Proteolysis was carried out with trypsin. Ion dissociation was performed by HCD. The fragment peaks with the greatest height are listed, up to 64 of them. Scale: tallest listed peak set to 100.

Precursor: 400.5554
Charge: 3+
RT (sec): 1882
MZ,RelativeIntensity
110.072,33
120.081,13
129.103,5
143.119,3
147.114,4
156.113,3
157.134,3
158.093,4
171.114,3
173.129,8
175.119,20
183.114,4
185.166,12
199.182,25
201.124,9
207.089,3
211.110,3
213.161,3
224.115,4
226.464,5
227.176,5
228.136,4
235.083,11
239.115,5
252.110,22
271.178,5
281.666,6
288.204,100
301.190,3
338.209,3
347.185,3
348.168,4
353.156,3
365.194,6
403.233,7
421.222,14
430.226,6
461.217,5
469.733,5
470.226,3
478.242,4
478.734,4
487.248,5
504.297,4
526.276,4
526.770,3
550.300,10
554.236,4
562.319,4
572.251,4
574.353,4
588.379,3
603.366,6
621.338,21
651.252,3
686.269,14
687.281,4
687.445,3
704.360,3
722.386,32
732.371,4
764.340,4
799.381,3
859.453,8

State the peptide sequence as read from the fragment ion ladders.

For the precursor at m/z 400.5554 in charge state 3+, the neutral mass is 1198.644 Da.

y ladder (C-terminus first), start = water + proton (19.018):
y1 175.119: +156.101 = R
y2 288.204: +113.085 = L/I
y3 403.233: +115.029 = D
y4 550.300: +147.067 = F
y5 621.338: +71.038 = A
y6 722.386: +101.048 = T
y7 859.453: +137.067 = H
Interval from the last y ion to the full peptide (MH+): 340.20 = a gap that this step does not resolve

Together the steps give [340.20 Da]HTAFDLR, with each open stretch written as its mass. Leu and Ile weigh the same, so both are written L.

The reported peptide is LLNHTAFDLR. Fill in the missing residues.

The gap of 340.20 is LLN, calculated 340.211.
Total: 1198.646 Da calculated, 1198.644 Da from the precursor.

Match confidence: secure, 99%
Peak annotations:
ion	m/z
Imm-H	110.072
Imm-F	120.081
y1-NH3	158.093
y1	175.119
a2	199.182
int. NH-CO	224.115
b2	227.176
int. LN	228.136
int. HT	239.115
int. NH	252.110
y2-NH3	271.178
y2	288.204
int. NHT	353.156
int. LNH	365.194
y3	403.233
y7-H2O^2+	421.222
y7^2+	430.226
y8-H2O^2+	478.242
y8-NH3^2+	478.734
y8^2+	487.248
y4	550.300
y5	621.338
y6	722.386
y7	859.453